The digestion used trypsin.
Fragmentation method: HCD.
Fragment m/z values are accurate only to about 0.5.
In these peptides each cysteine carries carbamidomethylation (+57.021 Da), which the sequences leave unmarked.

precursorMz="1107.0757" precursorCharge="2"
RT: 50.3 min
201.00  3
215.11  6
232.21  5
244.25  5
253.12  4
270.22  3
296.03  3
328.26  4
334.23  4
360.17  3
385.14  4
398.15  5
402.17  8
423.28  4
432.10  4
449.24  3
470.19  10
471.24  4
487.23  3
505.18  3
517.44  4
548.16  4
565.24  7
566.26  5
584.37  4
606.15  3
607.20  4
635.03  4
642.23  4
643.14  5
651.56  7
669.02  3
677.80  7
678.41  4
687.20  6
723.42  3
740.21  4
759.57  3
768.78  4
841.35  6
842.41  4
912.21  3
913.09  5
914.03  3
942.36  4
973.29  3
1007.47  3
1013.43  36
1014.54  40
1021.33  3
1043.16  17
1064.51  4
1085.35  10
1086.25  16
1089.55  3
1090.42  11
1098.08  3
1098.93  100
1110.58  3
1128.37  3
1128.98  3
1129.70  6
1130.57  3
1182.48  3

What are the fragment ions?
m/z 232.21: y2
m/z 402.17: y4
m/z 565.24: y5
m/z 678.41: y6
m/z 1013.43: y9
m/z 201.00: b2
m/z 470.19: b4
m/z 584.37: b5
m/z 1085.35: b10
m/z 215.11: y2-NH3
m/z 385.14: y4-NH3
m/z 548.16: y5-NH3
m/z 296.03: b3-H2O
m/z 723.42: b7-NH3
m/z 1182.48: b11-H2O
m/z 1098.93: precursor-NH3^2+
m/z 471.24: b4 iso1

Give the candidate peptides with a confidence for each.
EAIRNGVTMLDTAYIYGIGR, probability 0.99

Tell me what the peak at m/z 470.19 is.
The ion b4 accounts for m/z 470.19: the first 4 residues (EAIR), charge 1+.